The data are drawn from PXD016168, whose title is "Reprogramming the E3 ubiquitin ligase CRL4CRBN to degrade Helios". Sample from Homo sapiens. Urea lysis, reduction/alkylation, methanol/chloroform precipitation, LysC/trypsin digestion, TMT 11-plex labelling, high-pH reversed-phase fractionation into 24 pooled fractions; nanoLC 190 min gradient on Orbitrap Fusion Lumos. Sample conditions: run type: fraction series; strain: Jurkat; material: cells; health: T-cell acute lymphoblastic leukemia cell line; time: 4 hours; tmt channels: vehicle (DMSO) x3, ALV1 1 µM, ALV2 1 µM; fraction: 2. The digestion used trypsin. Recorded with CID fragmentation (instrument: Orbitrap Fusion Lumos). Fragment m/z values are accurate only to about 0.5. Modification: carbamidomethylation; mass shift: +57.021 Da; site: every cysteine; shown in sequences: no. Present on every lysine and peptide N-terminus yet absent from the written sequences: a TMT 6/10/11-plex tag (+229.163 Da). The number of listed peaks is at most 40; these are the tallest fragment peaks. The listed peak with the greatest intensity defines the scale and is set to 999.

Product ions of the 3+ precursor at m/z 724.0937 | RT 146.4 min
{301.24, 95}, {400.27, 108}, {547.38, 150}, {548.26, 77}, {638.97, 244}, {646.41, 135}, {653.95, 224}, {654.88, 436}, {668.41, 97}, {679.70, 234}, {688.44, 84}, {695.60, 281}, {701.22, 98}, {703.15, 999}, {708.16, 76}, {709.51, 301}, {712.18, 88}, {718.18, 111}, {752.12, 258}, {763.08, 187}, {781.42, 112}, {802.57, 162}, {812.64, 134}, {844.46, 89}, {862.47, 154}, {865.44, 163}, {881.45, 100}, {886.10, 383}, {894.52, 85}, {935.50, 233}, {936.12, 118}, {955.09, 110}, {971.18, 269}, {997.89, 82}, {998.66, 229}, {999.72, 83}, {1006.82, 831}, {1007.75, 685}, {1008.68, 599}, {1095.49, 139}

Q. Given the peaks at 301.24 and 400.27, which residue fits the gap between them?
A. Taking the difference yields 99.03, in agreement with valine (V), residue mass 99.07.

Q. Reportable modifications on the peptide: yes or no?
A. None to report.

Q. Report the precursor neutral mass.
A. The calculation (m/z − 1.00728) × 3 returns 2169.259 Da.

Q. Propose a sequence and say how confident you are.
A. AVFVSEGKILTTGFSR
Estimated confidence: 99%

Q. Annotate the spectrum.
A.
y6	668.41
y7	781.42
y8	894.52
y10^2	654.88
y12^2	763.08
y13^2	812.64
y14^2	886.10
y15^2	935.50
b1	301.24
b2	400.27
b3	547.38
b4	646.41
b6	862.47
b8^2	638.97
b9^2	695.60
b10^2	752.12
b11^2	802.57
b13^2	881.45
b14^2	955.09
b15^2	998.66
precursor-H2O^3	718.18

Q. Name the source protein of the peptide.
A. Coronin-1A (CORO1A, P31146), residues 226 to 241.